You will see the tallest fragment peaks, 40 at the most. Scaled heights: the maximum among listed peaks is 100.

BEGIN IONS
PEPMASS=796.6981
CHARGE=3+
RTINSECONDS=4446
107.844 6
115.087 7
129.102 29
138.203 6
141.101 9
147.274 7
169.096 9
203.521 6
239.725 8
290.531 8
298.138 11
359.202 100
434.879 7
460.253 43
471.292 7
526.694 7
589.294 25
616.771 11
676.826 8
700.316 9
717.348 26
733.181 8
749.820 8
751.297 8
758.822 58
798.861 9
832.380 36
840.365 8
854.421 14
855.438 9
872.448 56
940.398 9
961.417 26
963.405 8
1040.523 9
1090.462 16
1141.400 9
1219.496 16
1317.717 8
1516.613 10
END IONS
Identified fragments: y(3) (359.202) | y(4) (460.253) | y(5) (589.294) | y(6) (717.348) | y(7) (832.380) | y(8) (961.417) | y(9) (1090.462) | y(10) (1219.496) | y(13) (1516.613) | y(13) 2+ (758.822) | b(5) (471.292) | b(9) (872.448) | b(11) (1040.523) | y(6)-NH3 (700.316) | y(13)-H2O 2+ (749.820) | b(9)-H2O (854.421) | a(2) (115.087) | internal-PA-CO (141.101) | internal-PA (169.096) | internal-PAE (298.138)
Candidate sequences:
  AAKLSEGSQPAEEEEDQETPSR, 99%
Modifications: none | Formula: C96H154N28O43 | Theoretical neutral mass: 2387.0725 Da | Error: +0.0 ppm | Intensity explained: 74% | Bonds covered: 11 of 21 | From protein: Apoptotic chromatin condensation inducer in the nucleus (ACIN1, Q9UKV3) | Residues: 236-257

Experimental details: Species: Homo sapiens. Experimental condition: material: prostate tissue (FFPE radical prostatectomy); extract: whole cell protein extract, SAX fractionated; method: Super-SILAC spike-in reference, Q Exactive. Proteins were subjected to digestion with trypsin. Fragmentation: HCD.